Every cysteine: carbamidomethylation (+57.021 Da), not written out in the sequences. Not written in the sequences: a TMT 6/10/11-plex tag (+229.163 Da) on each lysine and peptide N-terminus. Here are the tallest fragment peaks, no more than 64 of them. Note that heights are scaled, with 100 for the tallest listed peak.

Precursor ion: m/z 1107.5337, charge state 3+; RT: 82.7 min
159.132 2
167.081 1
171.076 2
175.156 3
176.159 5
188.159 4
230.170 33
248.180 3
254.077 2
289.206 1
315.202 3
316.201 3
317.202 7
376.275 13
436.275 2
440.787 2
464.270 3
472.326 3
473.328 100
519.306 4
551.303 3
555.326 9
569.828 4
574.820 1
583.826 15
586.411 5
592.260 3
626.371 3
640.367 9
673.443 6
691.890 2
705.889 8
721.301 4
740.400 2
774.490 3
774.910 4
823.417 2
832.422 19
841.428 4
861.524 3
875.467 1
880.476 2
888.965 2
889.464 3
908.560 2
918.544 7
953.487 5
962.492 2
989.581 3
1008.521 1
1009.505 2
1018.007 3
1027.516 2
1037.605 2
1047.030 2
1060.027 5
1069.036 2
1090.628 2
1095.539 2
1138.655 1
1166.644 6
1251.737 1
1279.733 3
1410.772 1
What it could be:
1. SFSKEELMS(ph)SDLEET(ph)AGSTSIPK | 0.70
2. SFSKEELMS(ph)S(ph)DLEETAGSTSIPK | 0.20
3. SFSKEELMSS(ph)DLEET(ph)AGSTSIPK | 0.10
Organism: Homo sapiens
Observed mass: 3319.579 Da
Assigned peaks under the best match: 230.170 [whole tag]; 289.206 [a1]; 317.202 [b1]; 376.275 [y1]; 436.275 [a2]; 464.270 [b2]; 473.328 [y2]; 519.306 [b5++]; 551.303 [b3]; 574.820 [b6-H2O++]; 583.826 [b6++]; 586.411 [y3]; 640.367 [b7++]; 673.443 [y4]; 705.889 [b8++]; 740.400 [b9-H3PO4++]; 774.490 [y5]; 841.428 [b11-H3PO4++]; 861.524 [y6]; 908.560 [b4]; 918.544 [y7]; 962.492 [b13-H3PO4++]; 989.581 [y8]; 1037.605 [b5]; 1138.655 [a6]; 1166.644 [b6]; 1251.737 [a7]; 1279.733 [b7]; 1410.772 [b8]

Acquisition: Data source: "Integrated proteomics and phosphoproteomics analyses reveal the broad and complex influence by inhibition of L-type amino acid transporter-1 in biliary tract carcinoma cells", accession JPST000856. Sample source (organism): Homo sapiens. Sample conditions: strain: KKU-213; material: biliary tract cancer cells; extract: IMAC phosphopeptide enrichment. The digest was prepared with trypsin. Spectrometer: Q Exactive.